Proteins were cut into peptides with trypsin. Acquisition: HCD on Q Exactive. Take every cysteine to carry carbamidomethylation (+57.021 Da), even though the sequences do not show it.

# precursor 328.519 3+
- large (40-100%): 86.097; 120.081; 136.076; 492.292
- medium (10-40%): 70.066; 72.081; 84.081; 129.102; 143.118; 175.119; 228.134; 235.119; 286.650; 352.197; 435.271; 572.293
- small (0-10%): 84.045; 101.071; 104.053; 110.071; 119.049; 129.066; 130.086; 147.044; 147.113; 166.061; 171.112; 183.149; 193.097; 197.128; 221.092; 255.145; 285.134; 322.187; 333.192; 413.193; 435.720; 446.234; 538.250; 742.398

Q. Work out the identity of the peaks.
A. y1+ (175.12), y4+ (572.29), y4++ (286.65), y6+ (742.40), b2+ (129.07), a2+ (101.07), internal GL-CO (143.12), internal GL (171.11), internal GLG (228.13), internal PH (235.12), imm(P) (70.07), imm(L/I) (86.10), imm(H) (110.07), imm(Y) (136.08)

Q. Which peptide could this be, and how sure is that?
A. AGLGLPHYR
Confidence in the match: very likely, 95%

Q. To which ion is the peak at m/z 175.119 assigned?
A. At m/z 175.119 the ion is y1+, which denotes the last residue (R), charge 1+.